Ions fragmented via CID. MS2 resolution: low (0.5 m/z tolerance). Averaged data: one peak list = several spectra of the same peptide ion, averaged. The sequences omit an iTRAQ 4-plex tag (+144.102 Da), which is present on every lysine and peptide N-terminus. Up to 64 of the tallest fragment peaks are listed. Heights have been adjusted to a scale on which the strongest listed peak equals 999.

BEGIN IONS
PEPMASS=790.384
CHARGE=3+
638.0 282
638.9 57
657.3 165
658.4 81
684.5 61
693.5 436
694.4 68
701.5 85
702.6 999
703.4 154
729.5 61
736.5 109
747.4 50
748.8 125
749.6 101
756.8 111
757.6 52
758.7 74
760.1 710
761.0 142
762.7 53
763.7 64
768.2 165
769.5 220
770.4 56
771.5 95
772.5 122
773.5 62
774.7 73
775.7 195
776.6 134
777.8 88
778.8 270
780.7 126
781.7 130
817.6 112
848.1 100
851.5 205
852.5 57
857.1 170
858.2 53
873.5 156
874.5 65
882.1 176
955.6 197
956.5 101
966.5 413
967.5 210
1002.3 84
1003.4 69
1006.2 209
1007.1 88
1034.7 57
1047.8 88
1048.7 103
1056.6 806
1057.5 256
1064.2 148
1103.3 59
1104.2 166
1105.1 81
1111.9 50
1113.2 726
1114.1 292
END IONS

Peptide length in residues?
Residue count: 17.

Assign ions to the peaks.
657.3 y5, 873.5 y7 +SE, 638.0 y9²⁺ +KE, 702.6 y10²⁺ +E, 760.1 y11²⁺ +D, 817.6 y12²⁺ +D, 882.1 y13²⁺ +E, 955.6 y14²⁺ +F, 1006.2 y15²⁺ +T, 1056.6 y16²⁺ +T, 736.5 b5, 851.5 b6 +D, 966.5 b7 +D, 684.5 b9²⁺ +EK, 857.1 b12²⁺ +ESE, 1048.7 b15²⁺ +YGY, 693.5 y10-H2O²⁺, 658.4 y5 iso1, 852.5 b6 iso1, 874.5 y7 iso1, 967.5 b7 iso1

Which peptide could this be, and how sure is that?
LTTFEDDEKESEYGYVR (firm, 99%)

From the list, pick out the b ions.
b5, b6, b7, b9, b12 and b15.